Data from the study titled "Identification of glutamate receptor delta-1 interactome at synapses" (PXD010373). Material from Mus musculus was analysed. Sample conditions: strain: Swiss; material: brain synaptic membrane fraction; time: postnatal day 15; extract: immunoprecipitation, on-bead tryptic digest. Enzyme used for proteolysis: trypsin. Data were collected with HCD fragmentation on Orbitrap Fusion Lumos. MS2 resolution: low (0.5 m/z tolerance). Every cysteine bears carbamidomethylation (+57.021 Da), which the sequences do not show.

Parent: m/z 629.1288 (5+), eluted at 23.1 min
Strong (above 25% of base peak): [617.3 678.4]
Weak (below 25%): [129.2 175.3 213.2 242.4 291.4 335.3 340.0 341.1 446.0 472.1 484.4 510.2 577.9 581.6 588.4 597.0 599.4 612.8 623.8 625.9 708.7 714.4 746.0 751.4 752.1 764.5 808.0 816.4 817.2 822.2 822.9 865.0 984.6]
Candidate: RTAPSRPTSTVSGQTSNHSGNKPDPPPVLR
Posterior probability: 0.90
PTMs: none
Monoisotopic mass: 3140.6075 Da
Cleavages seen: 3 of 29
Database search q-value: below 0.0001
Taxon: Mus musculus
Measured neutral mass: 3140.608 Da
Order not shown by the fragments: R1-N17, H18-D24, P26-R30
Identified fragments: 678.4 = y6, 625.9 = prec-H2O^5, 340.0 = y6++, 822.2 = b24+++, 865.0 = b17++, 581.6 = y5, 129.2 = a1, 291.4 = y5++